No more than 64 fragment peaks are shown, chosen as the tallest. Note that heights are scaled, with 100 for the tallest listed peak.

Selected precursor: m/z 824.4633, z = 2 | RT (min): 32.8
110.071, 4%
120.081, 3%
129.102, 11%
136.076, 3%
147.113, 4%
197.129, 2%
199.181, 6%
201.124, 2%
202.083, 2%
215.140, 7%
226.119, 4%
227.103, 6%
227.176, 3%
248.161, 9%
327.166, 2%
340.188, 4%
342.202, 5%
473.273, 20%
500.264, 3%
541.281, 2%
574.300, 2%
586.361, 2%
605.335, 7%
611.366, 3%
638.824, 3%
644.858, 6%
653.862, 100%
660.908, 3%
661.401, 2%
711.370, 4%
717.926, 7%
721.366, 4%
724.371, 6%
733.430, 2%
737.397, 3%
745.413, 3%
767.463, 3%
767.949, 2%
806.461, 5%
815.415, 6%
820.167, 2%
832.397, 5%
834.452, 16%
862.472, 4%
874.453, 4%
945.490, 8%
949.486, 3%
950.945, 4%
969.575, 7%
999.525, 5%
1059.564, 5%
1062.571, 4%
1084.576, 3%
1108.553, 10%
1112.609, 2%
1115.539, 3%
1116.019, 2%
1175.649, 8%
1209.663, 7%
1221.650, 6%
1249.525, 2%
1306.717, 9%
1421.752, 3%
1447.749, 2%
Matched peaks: 147.113 [y1 +K], 248.161 [y2 +T], 473.273 [y4 +PQ], 586.361 [y5 +L], 733.430 [y6 +F], 862.472 [y7 +E], 999.525 [y8 +H], 500.264 [y8^2+], 1112.609 [y9 +L], 1209.663 [y10 +P], 605.335 [y10^2+], 1306.717 [y11 +P], 653.862 [y11^2+], 1421.752 [y12 +D], 711.370 [y12^2+], 227.176 [b2 +LL], 342.202 [b3 +D], 1062.571 [b9], 1175.649 [b10 +L], 129.102 [y1-18], 644.858 [y11-18^2+], 199.181 [a2], 226.119 [int PQ], 327.166 [int PQT], 574.300 [int PPLHE], 721.366 [int PPLHEF], 737.397 [int PLHEFL], 110.071 [imm H], 120.081 [imm F]
Peptide matches:
  LLDPPLHEFLPQTK (very high)
PTMs: none
Molecular formula: C78H122N18O21
Calculated mass: 1646.9032 Da
Bond coverage: 11 of 13
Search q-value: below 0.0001
Measured neutral mass: 1646.912 Da

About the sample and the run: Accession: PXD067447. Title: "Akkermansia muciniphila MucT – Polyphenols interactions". Material from Akkermansia muciniphila ATCC BAA-835 was analysed. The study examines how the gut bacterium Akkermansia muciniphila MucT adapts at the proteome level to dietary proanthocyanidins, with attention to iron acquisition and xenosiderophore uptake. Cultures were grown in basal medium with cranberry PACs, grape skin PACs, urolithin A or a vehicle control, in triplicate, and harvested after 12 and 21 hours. Sample details: strain: MucT (ATCC BAA-835); material: cells; medium: basal medium; treatment: vehicle control; time: 12 h. Enzyme: trypsin. Instrument used: Orbitrap Exploris 480. Fragmentation used: HCD.